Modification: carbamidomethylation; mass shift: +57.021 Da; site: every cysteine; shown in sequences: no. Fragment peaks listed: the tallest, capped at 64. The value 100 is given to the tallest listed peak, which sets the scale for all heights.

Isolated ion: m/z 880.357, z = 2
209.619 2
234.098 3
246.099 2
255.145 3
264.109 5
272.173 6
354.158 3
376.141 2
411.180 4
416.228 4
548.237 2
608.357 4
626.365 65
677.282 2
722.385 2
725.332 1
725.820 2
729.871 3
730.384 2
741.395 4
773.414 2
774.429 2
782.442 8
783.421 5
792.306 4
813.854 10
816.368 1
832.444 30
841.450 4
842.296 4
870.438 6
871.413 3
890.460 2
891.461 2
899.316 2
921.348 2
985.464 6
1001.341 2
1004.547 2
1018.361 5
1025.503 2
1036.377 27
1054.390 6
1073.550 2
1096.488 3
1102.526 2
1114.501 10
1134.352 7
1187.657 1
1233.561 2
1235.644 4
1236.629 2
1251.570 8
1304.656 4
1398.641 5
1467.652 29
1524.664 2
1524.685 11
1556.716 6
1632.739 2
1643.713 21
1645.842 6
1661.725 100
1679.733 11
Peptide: HGS[Phospho]FHEDEDPIGSPR
How sure: 99%
PTMs: phosphorylation on S3
Explained intensity: 42%
From protein: Msx2-interacting protein (SPEN, Q96T58)
Organism: Homo sapiens
Annotated peaks: 272.173 y2, 416.228 y4, 626.365 y6, 741.395 y7, 870.438 y8, 985.464 y9, 1114.501 y10, 1251.570 y11, 1398.641 y12, 1134.352 b9, 255.145 y2-NH3, 608.357 y6-H2O, 1096.488 y10-H2O, 1233.561 y11-H2O, 1467.652 y13-H3PO4, 1524.664 y14-H3PO4, 264.109 b3-H3PO4, 411.180 b4-H3PO4, 548.237 b5-H3PO4, 677.282 b6-H3PO4, 792.306 b7-H3PO4, 921.348 b8-H3PO4, 1036.377 b9-H3PO4

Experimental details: Sample species: Homo sapiens. The peptides result from digestion with trypsin. The measurements were made on Q Exactive HF-X. Fragment peaks have been charge-reduced to 1+ wherever their charge could be determined.